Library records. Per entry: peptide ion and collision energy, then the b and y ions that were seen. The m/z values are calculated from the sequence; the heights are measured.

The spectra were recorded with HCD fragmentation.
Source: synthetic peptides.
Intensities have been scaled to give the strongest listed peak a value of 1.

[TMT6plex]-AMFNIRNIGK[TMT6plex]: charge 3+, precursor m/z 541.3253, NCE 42
[
301.207, 0.400 "b1"
376.276, 0.480 "y1"
408.766, 0.050 "y5^2"
432.248, 0.550 "b2"
433.297, 1.000 "y2"
465.308, 0.060 "y6^2"
481.776, 0.200 "b6^2"
522.330, 0.030 "y7^2"
538.797, 0.090 "b7^2"
546.381, 0.320 "y3"
579.316, 0.470 "b3"
595.864, 0.080 "y8^2"
623.850, 0.030 "b9^2"
660.424, 0.360 "y4"
661.384, 0.160 "y9^2"
693.359, 0.760 "b4"
806.443, 0.130 "b5"
]

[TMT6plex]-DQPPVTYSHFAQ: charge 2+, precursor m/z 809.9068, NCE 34
[
147.076, 0.400 "y1"
218.114, 0.090 "y2"
345.197, 0.860 "b1"
365.182, 0.030 "y3"
473.256, 1.000 "b2"
502.241, 0.120 "y4"
570.308, 0.300 "b3"
589.273, 0.050 "y5"
627.819, 0.310 "b9^2"
667.361, 0.040 "b4"
701.354, 0.170 "b10^2"
736.872, 0.190 "b11^2"
766.430, 0.560 "b5"
853.384, 0.020 "y7"
867.477, 0.450 "b6"
1030.541, 0.310 "b7"
1117.573, 0.700 "b8"
1146.558, 0.050 "y10"
]

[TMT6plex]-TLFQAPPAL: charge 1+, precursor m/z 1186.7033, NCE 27
[
300.192, 0.020 "y3"
331.218, 0.020 "b1"
397.245, 0.280 "y4"
444.302, 0.050 "b2"
468.282, 0.020 "y5"
591.370, 0.090 "b3"
719.429, 0.350 "b4"
790.466, 1.000 "b5"
887.519, 0.060 "b6"
1055.609, 0.050 "b8"
]

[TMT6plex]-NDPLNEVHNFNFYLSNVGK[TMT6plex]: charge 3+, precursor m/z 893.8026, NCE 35
[
344.213, 0.110 "b1"
376.276, 0.350 "y1"
433.297, 0.620 "y2"
459.240, 1.000 "b2"
532.366, 0.250 "y3"
556.293, 0.110 "b3"
574.799, 0.350 "b8^2"
631.820, 0.440 "b9^2"
646.409, 0.280 "y4"
669.377, 0.210 "b4"
705.354, 0.170 "b10^2"
733.441, 0.690 "y5"
762.376, 0.300 "b11^2"
783.420, 0.290 "b5"
834.938, 0.030 "y12^2"
835.910, 0.170 "b12^2"
846.525, 0.430 "y6"
912.462, 0.910 "b6"
917.442, 0.080 "b13^2"
1009.588, 0.320 "y7"
1011.531, 0.890 "b7"
1148.590, 0.110 "b8"
1156.656, 0.220 "y8"
1262.633, 0.060 "b9"
1270.699, 0.140 "y9"
1417.768, 0.100 "y10"
1531.811, 0.080 "y11"
]

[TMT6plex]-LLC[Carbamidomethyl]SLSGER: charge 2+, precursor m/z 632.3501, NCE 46
[
175.119, 1.000 "y1"
304.162, 0.060 "y2"
343.254, 0.830 "b1"
448.215, 0.140 "y4"
456.338, 0.500 "b2"
561.299, 0.090 "y5"
616.369, 0.450 "b3"
648.331, 0.140 "y6"
703.401, 0.420 "b4"
808.362, 0.140 "y7"
816.485, 0.070 "b5"
903.517, 0.050 "b6"
921.446, 0.150 "y8"
960.539, 0.020 "b7"
]

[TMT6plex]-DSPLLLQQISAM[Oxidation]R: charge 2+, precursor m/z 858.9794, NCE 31
[
175.119, 0.333 "y1"
345.197, 1.000 "b1"
432.229, 0.778 "b2"
642.366, 0.333 "b4"
755.450, 0.556 "b5"
849.425, 0.111 "y7"
868.534, 0.444 "b6"
962.509, 0.111 "y8"
996.593, 0.222 "b7"
1124.651, 0.222 "b8"
1237.735, 0.111 "b9"
1285.730, 0.111 "y11"
1372.762, 0.111 "y12"
]

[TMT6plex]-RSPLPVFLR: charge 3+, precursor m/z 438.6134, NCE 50
[
175.119, 1.000 "y1"
193.639, 0.884 "b1^2"
237.155, 0.158 "b2^2"
285.682, 0.084 "b3^2"
288.203, 0.105 "y2"
316.200, 0.021 "y5^2"
342.224, 0.211 "b4^2"
386.271, 0.137 "b1"
390.750, 0.242 "b5^2"
435.271, 0.211 "y3"
473.303, 0.021 "b2"
534.340, 0.168 "y4"
570.356, 0.074 "b3"
631.393, 0.253 "y5"
683.440, 0.116 "b4"
780.493, 0.021 "b5"
841.529, 0.021 "y7"
]

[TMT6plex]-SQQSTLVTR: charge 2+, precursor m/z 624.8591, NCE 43
[
175.119, 1.000 "y1"
276.167, 0.060 "y2"
317.202, 0.110 "b1"
375.235, 0.040 "y3"
445.261, 0.090 "b2"
488.319, 0.030 "y4"
573.319, 0.090 "b3"
589.367, 0.020 "y5"
660.351, 0.080 "b4"
676.399, 0.040 "y6"
761.399, 0.170 "b5"
804.457, 0.060 "y7"
874.483, 0.110 "b6"
932.516, 0.030 "y8"
973.552, 0.020 "b7"
]

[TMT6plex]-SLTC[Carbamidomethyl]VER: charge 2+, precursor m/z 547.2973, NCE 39
[
175.119, 1.000 "y1"
304.162, 0.050 "y2"
317.202, 0.210 "b1"
403.230, 0.050 "y3"
430.286, 0.180 "b2"
531.334, 0.290 "b3"
563.261, 0.060 "y4"
664.308, 0.090 "y5"
691.365, 0.530 "b4"
777.392, 0.120 "y6"
790.433, 0.240 "b5"
919.476, 0.260 "b6"
]

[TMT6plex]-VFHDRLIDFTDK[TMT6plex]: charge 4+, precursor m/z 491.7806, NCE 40
[
295.503, 0.070 "b5^3"
307.187, 0.030 "b3^2"
329.239, 0.200 "b1"
333.198, 0.030 "b6^3"
364.700, 0.050 "b4^2"
370.892, 0.010 "b7^3"
376.276, 0.700 "y1"
409.235, 0.150 "b8^3"
442.751, 0.260 "b5^2"
476.307, 0.200 "b2"
491.303, 0.740 "y2"
499.293, 0.150 "b6^2"
555.835, 0.110 "b7^2"
592.350, 0.190 "y3"
613.348, 1.000 "b8^2"
686.882, 0.030 "b9^2"
728.393, 0.120 "b4"
739.419, 0.020 "y4"
997.578, 0.030 "b6"
]

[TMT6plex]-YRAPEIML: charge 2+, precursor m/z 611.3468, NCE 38
[
132.102, 0.070 "y1"
263.142, 0.190 "y2"
359.216, 0.090 "b4^2"
393.234, 0.020 "b1"
423.737, 1.000 "b5^2"
480.279, 0.330 "b6^2"
545.799, 0.250 "b7^2"
549.335, 0.060 "b2"
620.372, 0.030 "b3"
717.424, 0.020 "b4"
846.467, 0.220 "b5"
959.551, 0.120 "b6"
1090.592, 0.020 "b7"
]

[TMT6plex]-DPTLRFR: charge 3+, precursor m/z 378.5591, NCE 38
[
175.119, 0.180 "y1"
239.648, 0.010 "y3^2"
296.190, 0.040 "y4^2"
322.187, 0.130 "y2"
345.197, 1.000 "b1"
346.714, 0.040 "y5^2"
395.240, 0.810 "y6^2"
406.745, 0.020 "b5^2"
442.250, 0.070 "b2"
543.298, 0.060 "b3"
591.373, 0.010 "y4"
692.420, 0.020 "y5"
]